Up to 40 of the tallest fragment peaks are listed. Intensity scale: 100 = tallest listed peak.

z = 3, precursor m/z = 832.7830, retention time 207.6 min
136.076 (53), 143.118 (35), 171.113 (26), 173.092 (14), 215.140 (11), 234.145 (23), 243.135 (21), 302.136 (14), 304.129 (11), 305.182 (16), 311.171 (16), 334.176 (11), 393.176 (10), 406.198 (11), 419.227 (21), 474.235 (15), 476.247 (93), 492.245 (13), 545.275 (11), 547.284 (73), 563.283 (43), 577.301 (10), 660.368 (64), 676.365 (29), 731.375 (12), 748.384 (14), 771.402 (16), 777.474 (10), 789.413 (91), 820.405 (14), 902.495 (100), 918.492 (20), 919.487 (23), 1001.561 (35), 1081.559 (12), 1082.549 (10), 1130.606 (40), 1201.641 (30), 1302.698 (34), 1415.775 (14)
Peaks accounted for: 234.145 y2, 305.182 y3, 419.227 y4, 476.247 y5, 547.284 y6, 660.368 y7, 789.413 y8, 902.495 y9, 1001.561 y10, 1130.606 y11, 1201.641 y12, 1302.698 y13, 1415.775 y14, 171.113 b2, 334.176 b3, 492.245 b5, 563.283 b6, 676.365 b7, 918.492 b9, 1081.559 b10, 771.402 y8-H2O, 474.235 b5-H2O, 545.275 b6-H2O, 143.118 a2, 173.092 internal-TA, 215.140 internal-LT, 243.135 internal-LE, 302.136 internal-TAE, 393.176 internal-YSAA, 406.198 internal-LEY, 136.076 Y immonium, 919.487 b9 iso1
Likeliest peptide: AVYSAAILEYLTAEVLELAGNASK
Certainty: high, 99%
Runners-up: -
Formula: C113H182N26O37
Theoretical neutral mass: 2495.3159 Da
Matched intensity: 91%
Backbone bonds with an ion: 19 of 23
Neutral mass: 2495.327 Da

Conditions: Organism of origin: Homo sapiens. Sample details: run type: fraction series; strain: HEK293; material: cells; dose: 250 µg peptide; fraction: 02. The data were collected using HCD fragmentation.